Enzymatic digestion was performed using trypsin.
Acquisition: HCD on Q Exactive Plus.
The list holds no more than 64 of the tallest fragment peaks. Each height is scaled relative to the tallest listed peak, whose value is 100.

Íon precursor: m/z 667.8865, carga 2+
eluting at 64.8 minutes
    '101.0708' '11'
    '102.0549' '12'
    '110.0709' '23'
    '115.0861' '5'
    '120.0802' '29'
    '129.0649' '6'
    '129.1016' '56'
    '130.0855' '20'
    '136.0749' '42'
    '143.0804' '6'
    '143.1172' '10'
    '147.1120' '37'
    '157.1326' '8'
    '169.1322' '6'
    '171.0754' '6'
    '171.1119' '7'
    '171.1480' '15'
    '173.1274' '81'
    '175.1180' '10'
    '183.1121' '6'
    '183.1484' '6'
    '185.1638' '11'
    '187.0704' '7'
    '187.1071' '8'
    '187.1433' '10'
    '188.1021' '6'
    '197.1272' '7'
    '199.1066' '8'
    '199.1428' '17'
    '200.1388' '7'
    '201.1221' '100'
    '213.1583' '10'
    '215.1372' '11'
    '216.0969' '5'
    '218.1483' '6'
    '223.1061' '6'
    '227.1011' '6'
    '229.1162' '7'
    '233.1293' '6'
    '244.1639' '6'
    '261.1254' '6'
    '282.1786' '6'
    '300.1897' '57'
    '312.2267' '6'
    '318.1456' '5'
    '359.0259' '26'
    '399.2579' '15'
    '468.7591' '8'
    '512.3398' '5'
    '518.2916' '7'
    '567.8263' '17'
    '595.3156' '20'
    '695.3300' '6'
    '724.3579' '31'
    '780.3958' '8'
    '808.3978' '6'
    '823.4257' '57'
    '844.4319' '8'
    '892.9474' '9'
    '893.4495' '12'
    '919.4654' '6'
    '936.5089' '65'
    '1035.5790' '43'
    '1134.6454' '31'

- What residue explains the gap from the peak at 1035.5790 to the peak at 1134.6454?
  Between the peaks lies a gap of 99.0664, matching valine (V), for which the residue mass is 99.0684.

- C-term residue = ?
  K = lysine.

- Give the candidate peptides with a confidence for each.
  TVVVLVEERYK
P(correct): 0.99
Other contenders: none in contention

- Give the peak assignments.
  201.12 = b2; 173.13 = a2; 936.51 = y7; 300.19 = b3; 823.43 = y6; 129.10 = y1-18; 1035.58 = y8; 136.07 = imm. Y; 147.11 = y1; 724.36 = y5; 1134.65 = y9; 595.32 = y4; 130.09 = y1-17; 199.14 = int. VV; 567.83 = y9^2+; 399.26 = b4; 171.15 = int. VV-28; 102.05 = imm. E; 185.16 = int. VL-28; 213.16 = int. VL; 468.76 = y7^2+; 518.29 = y8^2+; 229.12 = int. VE; 183.11 = b2-18; 312.23 = int. VVL; 282.18 = b3-18; 512.34 = b5